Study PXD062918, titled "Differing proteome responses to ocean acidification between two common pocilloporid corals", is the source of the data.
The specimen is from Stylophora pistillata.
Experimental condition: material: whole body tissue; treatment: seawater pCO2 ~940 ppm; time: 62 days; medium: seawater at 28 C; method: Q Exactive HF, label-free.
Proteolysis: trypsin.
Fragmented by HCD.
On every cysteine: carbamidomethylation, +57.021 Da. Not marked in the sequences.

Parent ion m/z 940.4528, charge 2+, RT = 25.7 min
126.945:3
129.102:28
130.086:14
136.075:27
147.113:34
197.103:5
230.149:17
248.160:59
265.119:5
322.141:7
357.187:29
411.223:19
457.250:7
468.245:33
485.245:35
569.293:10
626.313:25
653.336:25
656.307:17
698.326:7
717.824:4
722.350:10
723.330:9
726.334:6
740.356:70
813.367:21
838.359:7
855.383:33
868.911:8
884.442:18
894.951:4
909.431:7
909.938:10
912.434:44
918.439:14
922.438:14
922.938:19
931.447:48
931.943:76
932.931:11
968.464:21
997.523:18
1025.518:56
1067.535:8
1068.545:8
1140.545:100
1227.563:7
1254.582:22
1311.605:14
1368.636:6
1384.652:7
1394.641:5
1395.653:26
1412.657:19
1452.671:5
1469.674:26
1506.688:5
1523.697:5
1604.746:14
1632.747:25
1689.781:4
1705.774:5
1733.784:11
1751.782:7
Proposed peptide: (+42.01)-TGRQPACVIDNGTGYTK [99%]
PTMs: acetylation on the N-terminus; Formula: C78H126N24O28S; Monoisotopic mass: 1878.8894 Da; Backbone bonds with an ion: 13 of 16; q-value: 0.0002; Source protein: Actin-related protein 3 (Actr3, A0A2B4SC49); Taxon: Stylophora pistillata
Marked peaks:
ion	m/z
b10+	1140.545
p-NH3++	931.943
y7+	740.356
y2+	248.160
b9+	1025.518
p-H2O++	931.447
b8+	912.434
b4+	485.245
y1+	147.113
y4+	468.245
y8+	855.383
b3+	357.187
y1-H2O+	129.102
imm(Y)	136.075
y13+	1395.653
b14+	1469.674
b15+	1632.747
b6+	653.336
y6+	626.313
b11+	1254.582
b7+	813.367
y9+	968.464
y3+	411.223
b13+	1412.657
a8+	884.442
a9+	997.523
b12++	656.307
y2-H2O+	230.149
y1-NH3+	130.086
a15+	1604.746
b12+	1311.605
b16+	1733.784
y7-H2O+	722.350
y5+	569.293
y7-NH3+	723.330
y10+ iso1	1068.545
y10+	1067.535
a4+	457.250
y13++	698.326
internal TGY	322.141
y8-NH3+	838.359
a13+	1384.652
y11+	1227.563
b14-H2O++	726.334
internal YT	265.119
b13-H2O+	1394.641
y14-NH3+	1506.688